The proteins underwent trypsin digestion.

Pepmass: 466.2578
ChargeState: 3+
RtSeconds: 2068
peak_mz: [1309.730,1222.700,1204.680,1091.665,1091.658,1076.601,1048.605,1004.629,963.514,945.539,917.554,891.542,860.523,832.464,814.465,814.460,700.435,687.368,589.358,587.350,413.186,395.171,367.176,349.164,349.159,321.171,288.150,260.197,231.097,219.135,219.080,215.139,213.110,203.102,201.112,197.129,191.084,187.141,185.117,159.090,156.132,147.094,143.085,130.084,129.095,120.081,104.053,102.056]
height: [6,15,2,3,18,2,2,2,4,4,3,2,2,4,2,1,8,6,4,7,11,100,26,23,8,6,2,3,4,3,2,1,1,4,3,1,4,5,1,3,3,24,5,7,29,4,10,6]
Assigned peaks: y2 (260.20); y7 (891.54); y8 (1004.63); y9 (1091.66); y10 (1222.70); y11 (1309.73); y10-H2O (1204.68); immonium M (104.05); immonium F (120.08)
Candidate sequences: {"SSMSLVRQFTLK": "99%"}
Chemical formula: C61H105N17O18S; Precursor mass error: -2.0 ppm; Backbone bonds with an ion: 6 of 11; Neutral mass: 1395.752 Da; Residues the ladder does not order: V6-T10, L11-K12